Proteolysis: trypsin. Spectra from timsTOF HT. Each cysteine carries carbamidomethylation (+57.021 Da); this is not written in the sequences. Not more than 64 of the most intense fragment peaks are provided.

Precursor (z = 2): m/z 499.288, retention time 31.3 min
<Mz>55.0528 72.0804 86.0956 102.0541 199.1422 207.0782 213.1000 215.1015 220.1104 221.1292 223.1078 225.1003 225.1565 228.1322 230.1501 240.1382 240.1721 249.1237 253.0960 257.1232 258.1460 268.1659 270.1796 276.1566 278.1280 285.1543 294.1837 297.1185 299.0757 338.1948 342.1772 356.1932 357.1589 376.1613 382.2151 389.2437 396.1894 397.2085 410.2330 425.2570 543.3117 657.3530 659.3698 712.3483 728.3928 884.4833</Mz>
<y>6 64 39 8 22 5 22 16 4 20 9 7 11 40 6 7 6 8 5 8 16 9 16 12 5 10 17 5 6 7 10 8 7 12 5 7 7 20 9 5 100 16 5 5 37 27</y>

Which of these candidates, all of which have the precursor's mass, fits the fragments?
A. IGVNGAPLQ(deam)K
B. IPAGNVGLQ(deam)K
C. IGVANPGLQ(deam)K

Answer C: IGVANPGLQ(deam)K.

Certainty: very strong
Annotated peaks: 72.08 (immonium V) | 86.10 (immonium L/I) | 228.13 (int(GVA)) | 258.15 (y2-H2O) | 268.17 (int(PGL)) | 270.18 (b3) | 276.16 (y2) | 285.15 (int(VAN)) | 342.18 (int(GVAN)) | 356.19 (y7-NH3++) | 389.24 (y3) | 397.21 (int(PGLQ(deam))) | 543.31 (y5) | 657.35 (y6) | 728.39 (y7) | 884.48 (y9)